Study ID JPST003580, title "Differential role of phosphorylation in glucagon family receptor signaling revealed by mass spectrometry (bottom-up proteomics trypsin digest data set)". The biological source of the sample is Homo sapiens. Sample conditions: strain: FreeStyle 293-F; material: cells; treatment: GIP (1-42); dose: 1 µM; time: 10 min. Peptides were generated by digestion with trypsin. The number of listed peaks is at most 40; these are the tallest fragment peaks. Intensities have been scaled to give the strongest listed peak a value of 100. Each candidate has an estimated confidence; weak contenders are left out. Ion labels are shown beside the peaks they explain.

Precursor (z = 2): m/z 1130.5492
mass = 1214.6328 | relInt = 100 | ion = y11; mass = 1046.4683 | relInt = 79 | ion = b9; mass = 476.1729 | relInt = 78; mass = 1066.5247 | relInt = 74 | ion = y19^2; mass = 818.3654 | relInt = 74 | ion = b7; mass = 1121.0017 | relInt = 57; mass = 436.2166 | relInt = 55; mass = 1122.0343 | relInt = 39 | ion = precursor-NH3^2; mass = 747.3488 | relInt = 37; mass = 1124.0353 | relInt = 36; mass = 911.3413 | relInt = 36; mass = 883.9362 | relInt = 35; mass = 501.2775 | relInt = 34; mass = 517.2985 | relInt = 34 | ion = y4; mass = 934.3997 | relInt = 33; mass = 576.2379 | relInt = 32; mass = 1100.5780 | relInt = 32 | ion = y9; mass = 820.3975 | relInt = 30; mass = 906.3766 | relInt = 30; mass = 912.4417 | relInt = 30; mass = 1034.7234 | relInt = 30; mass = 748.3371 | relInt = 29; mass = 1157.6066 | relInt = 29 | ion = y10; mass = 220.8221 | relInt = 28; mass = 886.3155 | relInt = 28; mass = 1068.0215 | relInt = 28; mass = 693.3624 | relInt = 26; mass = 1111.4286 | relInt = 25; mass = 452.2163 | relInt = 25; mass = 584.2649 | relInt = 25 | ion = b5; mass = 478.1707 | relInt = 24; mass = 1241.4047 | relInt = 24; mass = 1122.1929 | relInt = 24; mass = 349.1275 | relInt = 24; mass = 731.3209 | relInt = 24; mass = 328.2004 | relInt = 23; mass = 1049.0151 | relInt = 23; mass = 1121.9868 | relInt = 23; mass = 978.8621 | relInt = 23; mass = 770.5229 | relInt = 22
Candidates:
  [Carbamidomethyl]-APQETYADIGGLDNQIQEIK - tentative, 40%
Precursor neutral mass: 2259.084 Da